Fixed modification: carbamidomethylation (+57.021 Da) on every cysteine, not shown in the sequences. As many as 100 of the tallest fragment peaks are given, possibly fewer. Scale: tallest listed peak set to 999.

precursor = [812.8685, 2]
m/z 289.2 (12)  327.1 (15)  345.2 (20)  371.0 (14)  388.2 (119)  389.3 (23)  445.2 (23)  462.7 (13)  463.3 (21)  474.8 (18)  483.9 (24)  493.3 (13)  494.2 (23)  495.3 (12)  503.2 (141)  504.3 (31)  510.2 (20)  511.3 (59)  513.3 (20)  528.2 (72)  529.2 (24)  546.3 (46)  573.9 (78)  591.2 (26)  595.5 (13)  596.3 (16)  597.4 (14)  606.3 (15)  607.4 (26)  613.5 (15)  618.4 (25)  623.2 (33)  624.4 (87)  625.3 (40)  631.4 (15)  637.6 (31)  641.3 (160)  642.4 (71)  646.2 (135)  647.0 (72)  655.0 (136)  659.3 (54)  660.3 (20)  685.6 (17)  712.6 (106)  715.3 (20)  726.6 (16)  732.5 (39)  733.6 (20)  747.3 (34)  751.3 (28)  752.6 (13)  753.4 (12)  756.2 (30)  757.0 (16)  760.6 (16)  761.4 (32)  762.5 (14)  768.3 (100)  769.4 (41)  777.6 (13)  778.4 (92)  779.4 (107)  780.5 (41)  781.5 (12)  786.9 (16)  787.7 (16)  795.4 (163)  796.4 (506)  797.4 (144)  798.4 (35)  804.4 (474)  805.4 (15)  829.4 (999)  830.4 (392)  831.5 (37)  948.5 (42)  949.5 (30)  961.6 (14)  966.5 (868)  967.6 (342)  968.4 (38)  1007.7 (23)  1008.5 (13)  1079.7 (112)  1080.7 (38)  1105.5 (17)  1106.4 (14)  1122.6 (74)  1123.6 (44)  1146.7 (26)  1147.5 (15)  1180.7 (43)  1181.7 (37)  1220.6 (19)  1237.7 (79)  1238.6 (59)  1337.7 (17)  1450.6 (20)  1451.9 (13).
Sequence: NSDQTIHPNDDVNR
How sure: very high
Modifications: none
Theoretical neutral mass: 1623.7237 Da
Bond coverage: 10 of 13
Source protein: Fumarate hydratase class II (fumC, P07343)
Residues: 121-134
Taxon: Bacillus subtilis
Neutral mass: 1623.722 Da
Ions assigned:
m/z 829.4: y7+
m/z 966.5: y8+
m/z 796.4: b7+
m/z 830.4: y7+ isotope
m/z 967.6: y8+ isotope
m/z 641.3: b6-H2O+
m/z 797.4: b7+ isotope
m/z 503.2: y4+
m/z 655.0: y11++
m/z 388.2: y3+
m/z 1079.7: y9+
m/z 779.4: b7-NH3+
m/z 712.6: y12++
m/z 768.3: a7+
m/z 778.4: b7-H2O+
m/z 1237.7: b11+
m/z 1122.6: b10+
m/z 528.2: b5-H2O+
m/z 1238.6: b11+ isotope
m/z 659.3: b6+
m/z 546.3: b5+
m/z 1123.6: b10+ isotope
m/z 1180.7: y10+
m/z 948.5: y8-H2O+
m/z 780.5: b7-NH3+ isotope
m/z 732.5: y6+
m/z 1080.7: y9+ isotope
m/z 1181.7: y10+ isotope
m/z 504.3: y4+ isotope
m/z 618.4: y5+
m/z 483.9: y8++
m/z 389.3: y3+ isotope
m/z 445.2: b4+
m/z 733.6: y6+ isotope
m/z 660.3: b6+ isotope

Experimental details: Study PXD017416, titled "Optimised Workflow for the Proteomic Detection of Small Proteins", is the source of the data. Biological source: Bacillus subtilis subsp. subtilis str. 168. Recorded for this sample: strain: 168 trp+; material: cells; extract: trypsin digest; method: LTQ Orbitrap Elite, CID. Digested with trypsin. For these spectra the fragmentation method was CID. Fragment masses are of low resolution, good to about 0.5 m/z.